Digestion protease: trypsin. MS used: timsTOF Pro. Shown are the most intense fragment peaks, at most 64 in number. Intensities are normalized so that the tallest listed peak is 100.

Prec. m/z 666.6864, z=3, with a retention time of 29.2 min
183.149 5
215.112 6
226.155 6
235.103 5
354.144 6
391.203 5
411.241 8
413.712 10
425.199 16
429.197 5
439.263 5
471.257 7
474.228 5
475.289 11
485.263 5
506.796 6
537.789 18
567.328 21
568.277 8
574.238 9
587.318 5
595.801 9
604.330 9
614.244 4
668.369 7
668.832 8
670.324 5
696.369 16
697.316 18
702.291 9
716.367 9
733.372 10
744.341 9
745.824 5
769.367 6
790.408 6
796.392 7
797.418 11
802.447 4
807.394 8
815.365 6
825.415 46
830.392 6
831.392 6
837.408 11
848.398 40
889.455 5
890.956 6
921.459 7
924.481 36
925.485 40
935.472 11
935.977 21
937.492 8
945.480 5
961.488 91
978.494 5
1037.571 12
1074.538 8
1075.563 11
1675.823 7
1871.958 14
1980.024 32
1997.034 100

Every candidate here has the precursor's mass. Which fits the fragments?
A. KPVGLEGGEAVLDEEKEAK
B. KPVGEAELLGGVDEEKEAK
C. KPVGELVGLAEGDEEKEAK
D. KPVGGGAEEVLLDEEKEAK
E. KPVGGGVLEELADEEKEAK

The peptide is KPVGGGAEEVLLDEEKEAK (D).

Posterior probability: 0.99
Peaks accounted for: y8 961.488, b9 825.415, y7 848.398, b10 M+1 925.485, b10 924.481, y18++ M+1 935.977, b7 567.328, y9++ 537.789, b8 696.369, b11 1037.571, a9 797.418, y4 475.289, y16++ 837.408, y18++ 935.472, y6 733.372, y12++ 716.367, y5 604.330, b9-H2O 807.394, y7-H2O 830.392, b17++ 890.956, b2 226.155, b5 439.263, y10++ 587.318, internal-AEEV 429.197